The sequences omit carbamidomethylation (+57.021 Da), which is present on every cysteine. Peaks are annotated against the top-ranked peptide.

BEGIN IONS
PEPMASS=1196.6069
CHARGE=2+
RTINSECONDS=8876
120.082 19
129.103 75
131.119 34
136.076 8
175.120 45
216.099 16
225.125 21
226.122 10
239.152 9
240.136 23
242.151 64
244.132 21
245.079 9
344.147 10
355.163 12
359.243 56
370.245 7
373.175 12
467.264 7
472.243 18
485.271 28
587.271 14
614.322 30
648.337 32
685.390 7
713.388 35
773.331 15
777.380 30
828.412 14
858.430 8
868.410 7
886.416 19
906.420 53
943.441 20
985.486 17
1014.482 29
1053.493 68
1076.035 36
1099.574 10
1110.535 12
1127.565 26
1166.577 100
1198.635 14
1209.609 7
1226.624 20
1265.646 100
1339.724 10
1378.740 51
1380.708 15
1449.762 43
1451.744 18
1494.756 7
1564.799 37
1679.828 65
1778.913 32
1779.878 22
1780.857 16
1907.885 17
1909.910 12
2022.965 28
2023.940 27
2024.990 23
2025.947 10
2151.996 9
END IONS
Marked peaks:
175.12  y1 +R
359.24  y3 +LA
648.34  y6 +SSD
777.38  y7 +E
906.42  y8 +E
1053.49  y9 +F
1166.58  y10 +L
1265.65  y11 +V
1378.74  y12 +I
1449.76  y13 +A
1564.80  y14 +D
1679.83  y15 +D
2022.97  y18 +DEV
1076.04  y19^2+ +K
242.15  b2 +LQ
370.25  b3 +K
485.27  b4 +D
614.32  b5 +E
713.39  b6 +V
828.41  b7 +D
943.44  b8 +D
1014.48  b9 +A
1127.57  b10 +I
1226.62  b11 +V
1339.72  b12 +L
225.13  b2-NH3
467.26  b4-H2O
1110.54  b10-NH3
1209.61  b11-NH3
685.39  a6
1099.57  a10
1198.64  a11
244.13  internal KD
245.08  internal DE
344.15  internal DEV
355.16  internal KDE-H2O
373.18  internal KDE
472.24  internal KDEV
120.08  immonium F
Rank 1: LQKDEVDDAIVLFEESSDLAR
Probability: 99%
Runners-up: none
Mods: none
Formula: C103H166N26O39
Matched intensity: 72%
Backbone bonds with an ion: 16 of 20
Protein: Protein channel (TOM70, Q59LZ5)
Protein's organism: Candida albicans
Observed mass: 2391.199 Da
Order not fixed by the main ion series: L1-Q2, S16-D18, L19-A20

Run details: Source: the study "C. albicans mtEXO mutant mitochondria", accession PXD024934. In terms of species, the sample is from Candida albicans. Isolated mitochondria; filter-aided sample preparation with trypsin digestion on 30 kDa spin filters; LC-MS/MS on an LTQ Orbitrap Elite. Protease used: trypsin. Spectra were acquired by HCD fragmentation; the instrument was LTQ Orbitrap Elite.